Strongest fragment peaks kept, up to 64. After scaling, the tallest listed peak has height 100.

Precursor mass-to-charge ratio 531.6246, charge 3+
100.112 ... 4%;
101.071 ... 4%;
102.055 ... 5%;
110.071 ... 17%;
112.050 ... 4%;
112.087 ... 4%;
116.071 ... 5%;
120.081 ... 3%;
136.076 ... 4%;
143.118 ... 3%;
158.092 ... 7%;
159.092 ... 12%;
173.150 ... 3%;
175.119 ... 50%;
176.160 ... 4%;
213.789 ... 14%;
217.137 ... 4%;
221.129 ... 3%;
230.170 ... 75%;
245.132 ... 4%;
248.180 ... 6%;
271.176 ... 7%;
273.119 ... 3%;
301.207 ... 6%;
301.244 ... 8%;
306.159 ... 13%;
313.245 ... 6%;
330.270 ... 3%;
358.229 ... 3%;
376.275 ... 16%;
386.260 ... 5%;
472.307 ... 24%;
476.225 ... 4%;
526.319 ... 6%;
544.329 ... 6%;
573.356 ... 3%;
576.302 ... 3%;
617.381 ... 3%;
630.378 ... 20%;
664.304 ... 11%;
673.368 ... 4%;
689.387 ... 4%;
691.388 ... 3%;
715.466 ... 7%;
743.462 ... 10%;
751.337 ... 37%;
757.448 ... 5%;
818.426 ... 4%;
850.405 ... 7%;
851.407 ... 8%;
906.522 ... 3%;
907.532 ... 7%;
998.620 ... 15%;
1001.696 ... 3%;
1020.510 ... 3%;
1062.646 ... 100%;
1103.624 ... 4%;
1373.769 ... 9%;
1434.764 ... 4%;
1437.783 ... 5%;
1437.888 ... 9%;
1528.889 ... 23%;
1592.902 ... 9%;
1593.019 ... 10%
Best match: NK[TMT6plex]TGLVSSTWDR
Match probability: 0.99
Theoretical neutral mass: 1591.8521 Da | Matched intensity: 41% | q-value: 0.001 | Protein match: DCC-interacting protein 13-alpha (APPL1, Q9UKG1) | Precursor neutral mass: 1591.852 Da | Order not fixed by the main ion series: N1-K2, S8-T9, W10-D11
Identified fragments: 175.119 (y1+); 476.225 (y3+); 664.304 (y5+); 751.337 (y6+); 850.405 (y7+); 1020.510 (y9+); 472.307 (b2+); 573.356 (b3+); 630.378 (b4+); 743.462 (b5+); 158.092 (y1-NH3+); 273.119 (y2-NH3+); 715.466 (a5+); 112.087 (imm(R-NH3)); 159.092 (imm(W)); 230.170 (whole tag)

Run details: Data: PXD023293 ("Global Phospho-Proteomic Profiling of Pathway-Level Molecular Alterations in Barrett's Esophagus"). Species of origin: Homo sapiens. Conditions of this sample: material: esophageal biopsy; multiplexed: Barrett's esophagus, paired adjacent normal and non-Barrett's control biopsies. Proteolysis was carried out with trypsin. Run on Q Exactive HF-X. These are deconvoluted peaks, so an ion of higher charge, the precursor included, can appear at its 1+ m/z.